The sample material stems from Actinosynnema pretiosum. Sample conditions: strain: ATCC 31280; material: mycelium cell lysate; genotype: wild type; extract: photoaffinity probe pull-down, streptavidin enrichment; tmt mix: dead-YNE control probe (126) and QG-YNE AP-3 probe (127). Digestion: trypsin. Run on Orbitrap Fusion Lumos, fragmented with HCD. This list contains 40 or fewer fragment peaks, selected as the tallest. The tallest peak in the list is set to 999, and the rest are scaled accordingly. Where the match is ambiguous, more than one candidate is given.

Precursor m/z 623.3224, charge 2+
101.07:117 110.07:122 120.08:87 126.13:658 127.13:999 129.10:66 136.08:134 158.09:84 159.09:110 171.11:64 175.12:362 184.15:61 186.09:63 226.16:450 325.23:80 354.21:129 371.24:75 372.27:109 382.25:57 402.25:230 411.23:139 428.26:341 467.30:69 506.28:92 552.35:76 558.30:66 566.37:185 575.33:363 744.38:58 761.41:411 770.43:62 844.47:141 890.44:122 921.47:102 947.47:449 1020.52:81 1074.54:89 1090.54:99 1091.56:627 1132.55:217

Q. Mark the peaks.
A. [(101.07, "Q immonium"), (120.08, "F immonium"), (158.09, "y(1)-NH3"), (159.09, "W immonium"), (171.11, "b(2)"), (175.12, "y(1)"), (354.21, "y(3)-NH3"), (371.24, "y(3)"), (411.23, "y(4)-NH3"), (428.26, "y(4)"), (558.30, "y(5)-NH3"), (575.33, "y(5)"), (744.38, "y(6)-NH3"), (761.41, "y(6)"), (890.44, "y(7)"), (947.47, "y(8)"), (1132.55, "y(10)")]

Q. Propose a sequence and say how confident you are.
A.
1. LGQGEWFGPVR | 99%